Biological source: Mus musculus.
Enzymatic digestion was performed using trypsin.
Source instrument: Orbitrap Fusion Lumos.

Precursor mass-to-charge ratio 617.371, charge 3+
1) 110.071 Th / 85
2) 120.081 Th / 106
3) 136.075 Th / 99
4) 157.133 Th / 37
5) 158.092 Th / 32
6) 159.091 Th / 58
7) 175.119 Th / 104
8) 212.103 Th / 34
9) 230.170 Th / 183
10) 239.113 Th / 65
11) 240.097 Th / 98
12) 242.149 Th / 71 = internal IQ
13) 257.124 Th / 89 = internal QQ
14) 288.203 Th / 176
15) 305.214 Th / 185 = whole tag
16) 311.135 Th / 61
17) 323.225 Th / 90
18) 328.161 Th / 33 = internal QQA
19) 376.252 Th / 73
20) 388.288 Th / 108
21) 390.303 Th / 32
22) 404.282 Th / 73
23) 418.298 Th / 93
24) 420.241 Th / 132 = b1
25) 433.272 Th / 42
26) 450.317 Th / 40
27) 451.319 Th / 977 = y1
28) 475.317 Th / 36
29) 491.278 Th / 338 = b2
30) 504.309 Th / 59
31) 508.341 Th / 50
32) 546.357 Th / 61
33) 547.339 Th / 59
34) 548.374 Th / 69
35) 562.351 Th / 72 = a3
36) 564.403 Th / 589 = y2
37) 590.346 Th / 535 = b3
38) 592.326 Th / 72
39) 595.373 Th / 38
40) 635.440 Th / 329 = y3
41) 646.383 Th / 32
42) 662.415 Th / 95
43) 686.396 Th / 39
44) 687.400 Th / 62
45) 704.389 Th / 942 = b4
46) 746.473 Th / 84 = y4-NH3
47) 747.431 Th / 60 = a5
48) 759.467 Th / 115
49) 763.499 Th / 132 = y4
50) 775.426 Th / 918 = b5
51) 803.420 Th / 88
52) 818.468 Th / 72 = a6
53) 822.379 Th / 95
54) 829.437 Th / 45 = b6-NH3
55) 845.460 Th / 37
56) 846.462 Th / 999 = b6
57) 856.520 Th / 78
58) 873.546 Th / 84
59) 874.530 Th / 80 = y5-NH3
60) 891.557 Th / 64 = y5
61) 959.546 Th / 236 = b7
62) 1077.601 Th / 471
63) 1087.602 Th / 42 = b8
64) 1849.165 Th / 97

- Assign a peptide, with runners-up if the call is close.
  - [TMTpro]-DAVNAAIQQAIK[TMTpro]	99%